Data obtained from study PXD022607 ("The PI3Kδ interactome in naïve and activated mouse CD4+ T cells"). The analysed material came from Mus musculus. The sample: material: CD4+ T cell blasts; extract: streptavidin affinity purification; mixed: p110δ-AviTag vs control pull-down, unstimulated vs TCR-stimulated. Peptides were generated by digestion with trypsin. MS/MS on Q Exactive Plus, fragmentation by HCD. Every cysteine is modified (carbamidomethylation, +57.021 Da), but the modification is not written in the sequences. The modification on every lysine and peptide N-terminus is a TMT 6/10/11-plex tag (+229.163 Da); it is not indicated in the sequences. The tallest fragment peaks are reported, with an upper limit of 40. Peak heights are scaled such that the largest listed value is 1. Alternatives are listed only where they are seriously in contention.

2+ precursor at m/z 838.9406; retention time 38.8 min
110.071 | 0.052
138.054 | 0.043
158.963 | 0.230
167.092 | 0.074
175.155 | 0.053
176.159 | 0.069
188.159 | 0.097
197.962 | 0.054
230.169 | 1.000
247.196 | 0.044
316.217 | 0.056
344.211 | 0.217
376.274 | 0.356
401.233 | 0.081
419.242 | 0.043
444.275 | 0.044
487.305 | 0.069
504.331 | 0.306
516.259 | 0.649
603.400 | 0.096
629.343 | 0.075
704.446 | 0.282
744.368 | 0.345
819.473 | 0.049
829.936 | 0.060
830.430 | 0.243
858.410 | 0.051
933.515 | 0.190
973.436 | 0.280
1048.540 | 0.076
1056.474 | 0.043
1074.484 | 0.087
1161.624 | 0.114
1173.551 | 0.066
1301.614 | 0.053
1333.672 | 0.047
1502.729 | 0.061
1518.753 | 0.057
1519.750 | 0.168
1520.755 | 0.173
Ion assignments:
376.274,y(1)
504.331,y(2)
603.400,y(3)
704.446,y(4)
819.473,y(5)
933.515,y(6)
1048.540,y(7)
1161.624,y(8)
1333.672,y(10)
344.211,b(1)
401.233,b(2)
516.259,b(3)
629.343,b(4)
744.368,b(5)
858.410,b(6)
973.436,b(7)
1074.484,b(8)
1173.551,b(9)
1301.614,b(10)
487.305,y(2)-17
1056.474,b(8)-18
316.217,a(1)
829.936,precursor-18^2
830.430,precursor-17^2
230.169,cleaved tag
Leading candidate: NGDIDNDTVQK
Estimated probability: 99%
Also possible: none close
Calculated monoisotopic mass: 1675.8783 Da; Bonds covered: 10 of 10; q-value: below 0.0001; Organism: Mus musculus; Neutral mass: 1675.867 Da